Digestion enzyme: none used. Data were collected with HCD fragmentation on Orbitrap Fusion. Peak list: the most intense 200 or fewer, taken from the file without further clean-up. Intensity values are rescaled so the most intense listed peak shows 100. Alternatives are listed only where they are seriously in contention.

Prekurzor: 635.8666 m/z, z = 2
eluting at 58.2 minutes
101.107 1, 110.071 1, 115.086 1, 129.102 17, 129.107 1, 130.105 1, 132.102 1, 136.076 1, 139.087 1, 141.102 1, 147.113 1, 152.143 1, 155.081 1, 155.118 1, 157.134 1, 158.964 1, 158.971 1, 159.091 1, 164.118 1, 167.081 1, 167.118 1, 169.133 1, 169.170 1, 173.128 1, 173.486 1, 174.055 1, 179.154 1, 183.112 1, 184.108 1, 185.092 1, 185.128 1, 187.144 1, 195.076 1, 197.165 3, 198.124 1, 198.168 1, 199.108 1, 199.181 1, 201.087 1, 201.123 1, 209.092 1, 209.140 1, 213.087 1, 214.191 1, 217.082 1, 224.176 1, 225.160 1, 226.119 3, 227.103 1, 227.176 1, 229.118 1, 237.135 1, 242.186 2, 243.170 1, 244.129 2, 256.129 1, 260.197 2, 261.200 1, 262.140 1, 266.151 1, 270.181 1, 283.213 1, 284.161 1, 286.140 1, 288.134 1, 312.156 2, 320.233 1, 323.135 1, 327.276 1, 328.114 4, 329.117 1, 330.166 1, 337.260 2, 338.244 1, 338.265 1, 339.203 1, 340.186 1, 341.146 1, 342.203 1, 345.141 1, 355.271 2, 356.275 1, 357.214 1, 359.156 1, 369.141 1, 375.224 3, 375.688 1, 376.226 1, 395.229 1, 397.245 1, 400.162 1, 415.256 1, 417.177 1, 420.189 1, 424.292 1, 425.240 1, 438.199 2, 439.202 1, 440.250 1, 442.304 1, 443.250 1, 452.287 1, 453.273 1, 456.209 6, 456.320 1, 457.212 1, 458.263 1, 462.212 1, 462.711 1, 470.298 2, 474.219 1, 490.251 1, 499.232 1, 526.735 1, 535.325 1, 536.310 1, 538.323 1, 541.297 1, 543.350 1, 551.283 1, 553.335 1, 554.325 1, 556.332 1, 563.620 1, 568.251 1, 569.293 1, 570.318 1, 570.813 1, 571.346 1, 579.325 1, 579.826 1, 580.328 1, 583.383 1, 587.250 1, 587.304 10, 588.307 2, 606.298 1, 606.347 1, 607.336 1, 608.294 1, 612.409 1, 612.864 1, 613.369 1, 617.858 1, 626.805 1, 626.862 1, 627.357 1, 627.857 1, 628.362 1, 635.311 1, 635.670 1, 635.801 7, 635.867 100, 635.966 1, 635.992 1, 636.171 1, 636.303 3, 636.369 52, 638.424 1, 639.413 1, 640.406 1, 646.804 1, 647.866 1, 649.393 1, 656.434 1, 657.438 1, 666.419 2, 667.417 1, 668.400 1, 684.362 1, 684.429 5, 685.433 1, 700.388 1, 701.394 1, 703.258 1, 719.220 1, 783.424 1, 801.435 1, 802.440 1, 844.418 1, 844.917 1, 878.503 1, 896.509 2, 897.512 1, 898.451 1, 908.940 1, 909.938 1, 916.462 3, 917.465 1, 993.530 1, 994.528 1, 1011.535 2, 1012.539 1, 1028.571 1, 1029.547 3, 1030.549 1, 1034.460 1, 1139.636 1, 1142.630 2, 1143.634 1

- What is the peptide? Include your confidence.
  KLIDTIPDDKL
Confidence in the match: 99%
Alternatives: n/a

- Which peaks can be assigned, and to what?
  a1 at 101.107; y1 at 132.102; int(PD-CO) at 185.092; int(LI-CO) at 199.181; int(ID-CO) at 201.123; int(PD) at 213.087; a2 at 214.191; int(DT) at 217.082; b2-H2O at 224.176; b2-NH3 at 225.160; int(LI) at 227.176; int(ID) at 229.118; b2 at 242.186; y2-NH3 at 243.170; int(DK) at 244.129; y2 at 260.197; y2 iso1 at 261.200; int(IDT-H2O) at 312.156; a3 at 327.276; int(PDD) at 328.114; int(PDD) iso1 at 329.117; int(IDT) at 330.166; b3-H2O at 337.260; b3-NH3 at 338.244; b3-H2O iso1 at 338.265; int(LID) at 342.203; b3 at 355.271; b3 iso1 at 356.275; y3-H2O at 357.214; int(DDK) at 359.156; y3 at 375.224; y3 iso1 at 376.226; a4 at 442.304; int(LIDT) at 443.250; b4-H2O at 452.287; b4-NH3 at 453.273; int(PDDK) at 456.209; int(PDDK) iso1 at 457.212; b4 at 470.298; y4 at 490.251; a5 at 543.350; b5-H2O at 553.335; y5-H2O at 569.293; b10²⁺ at 570.318; b5 at 571.346; y5 at 587.304; y5 iso1 at 588.307; precursor-H2O²⁺ at 626.862; precursor-NH3²⁺ at 627.357; precursor-NH3²⁺ iso1 at 627.857; precursor-NH3²⁺ iso2 at 628.362; precursor²⁺ at 635.867; a6 at 656.434; a6 iso1 at 657.438; b6-H2O at 666.419; b6-H2O iso1 at 667.417; b6 at 684.429; b6 iso1 at 685.433; y6 at 700.388; y6 iso1 at 701.394; y7-H2O at 783.424; y7 at 801.435; y7 iso1 at 802.440; b8-H2O at 878.503; b8 at 896.509; b8 iso1 at 897.512; y8-H2O at 898.451; y8 at 916.462; y8 iso1 at 917.465; b9-H2O at 993.530; b9-H2O iso1 at 994.528; b9 at 1011.535; b9 iso1 at 1012.539; y9 at 1029.547; y9 iso1 at 1030.549; b10 at 1139.636; y10 at 1142.630; y10 iso1 at 1143.634

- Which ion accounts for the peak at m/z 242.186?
  Peak m/z 242.186 -> b2: the first 2 residues (KL), charge 1+.